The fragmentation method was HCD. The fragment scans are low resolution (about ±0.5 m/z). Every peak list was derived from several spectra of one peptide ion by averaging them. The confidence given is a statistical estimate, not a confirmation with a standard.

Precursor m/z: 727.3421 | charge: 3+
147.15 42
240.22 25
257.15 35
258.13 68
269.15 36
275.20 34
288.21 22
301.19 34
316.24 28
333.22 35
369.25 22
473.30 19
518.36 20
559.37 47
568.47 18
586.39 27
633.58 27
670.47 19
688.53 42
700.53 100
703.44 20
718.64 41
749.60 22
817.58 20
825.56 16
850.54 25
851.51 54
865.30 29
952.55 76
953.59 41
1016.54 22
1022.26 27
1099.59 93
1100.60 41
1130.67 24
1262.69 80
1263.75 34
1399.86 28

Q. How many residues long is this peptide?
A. Number of residues: 18.

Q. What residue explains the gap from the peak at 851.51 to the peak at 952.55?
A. A gap of 101.04 fits threonine (T), residue mass 101.05.

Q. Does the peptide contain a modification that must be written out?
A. Yes - oxidation on M1.

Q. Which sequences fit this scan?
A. M[+15.9949]GQTFTVHYFTYENGIQK
P(correct): 99%

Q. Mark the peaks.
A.
700.53	y11(2+)
1099.59	y9
1262.69	y10
952.55	y8
851.51	y7
559.37	y5
147.15	y1
688.53	y6
1100.60	y9 13C
257.15	y2-H2O
333.22	b3
1263.75	y10 13C
275.20	y2
1399.86	y11
316.24	b3-NH3
670.47	y6-H2O

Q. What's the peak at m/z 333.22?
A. m/z 333.22 is labelled b3, which refers to the first 3 residues (MGQ), charge 1+.

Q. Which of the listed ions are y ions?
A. y1, y2, y5, y6, y7, y8, y9, y10 and y11.

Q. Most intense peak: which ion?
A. The identity of the m/z 700.53 peak is y11(2+): the last 11 residues (HYFTYENGIQK), charge 2+.

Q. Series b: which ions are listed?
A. b3.